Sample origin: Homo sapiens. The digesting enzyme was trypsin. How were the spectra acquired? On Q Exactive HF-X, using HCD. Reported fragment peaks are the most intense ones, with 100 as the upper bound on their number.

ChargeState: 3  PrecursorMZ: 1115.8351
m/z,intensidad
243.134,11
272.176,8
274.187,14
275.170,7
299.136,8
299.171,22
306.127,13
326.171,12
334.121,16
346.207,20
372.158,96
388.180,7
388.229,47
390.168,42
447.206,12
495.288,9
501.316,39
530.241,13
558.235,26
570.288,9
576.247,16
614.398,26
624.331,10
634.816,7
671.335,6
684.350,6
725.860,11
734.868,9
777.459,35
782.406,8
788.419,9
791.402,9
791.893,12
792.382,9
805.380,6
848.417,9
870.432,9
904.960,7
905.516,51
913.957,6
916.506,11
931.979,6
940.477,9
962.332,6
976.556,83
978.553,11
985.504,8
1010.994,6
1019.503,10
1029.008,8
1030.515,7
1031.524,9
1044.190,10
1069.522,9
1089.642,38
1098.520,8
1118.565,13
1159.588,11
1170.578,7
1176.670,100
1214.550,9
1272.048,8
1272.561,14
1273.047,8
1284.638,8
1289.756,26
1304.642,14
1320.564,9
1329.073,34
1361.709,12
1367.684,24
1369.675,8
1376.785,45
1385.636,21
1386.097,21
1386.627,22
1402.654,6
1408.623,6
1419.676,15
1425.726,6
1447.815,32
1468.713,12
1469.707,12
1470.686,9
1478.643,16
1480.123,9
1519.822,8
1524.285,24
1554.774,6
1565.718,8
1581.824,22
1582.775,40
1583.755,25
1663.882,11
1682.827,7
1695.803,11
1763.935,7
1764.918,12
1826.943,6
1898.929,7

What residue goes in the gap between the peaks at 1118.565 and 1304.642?
The peaks are 186.077 apart, matching tryptophan (W) with residue mass 186.079.

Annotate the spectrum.
275.170,y2
346.207,y3
788.419,y7
916.506,y8
1118.565,y10
1304.642,y11
1419.676,y12
1582.775,y13
791.893,y13 2+
1695.803,y14
848.417,y14 2+
904.960,y15 2+
1098.520,y18 2+
1214.550,y20 2+
1272.048,y21 2+
1329.073,y22 2+
1385.636,y23 2+
1478.643,y24 2+
243.134,b2
390.168,b3
576.247,b4
1402.654,y12-NH3
1565.718,y13-NH3
1320.564,y22-NH3 2+
326.171,b3-CH4SO
372.158,b3-H2O
558.235,b4-H2O
671.335,b5-H2O
299.171,internal NIA
447.206,internal IM(+15.99)W

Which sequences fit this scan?
EIM(+15.99)WINDCEEEELLYDWSDKNTNIAQK
Confidence: 99%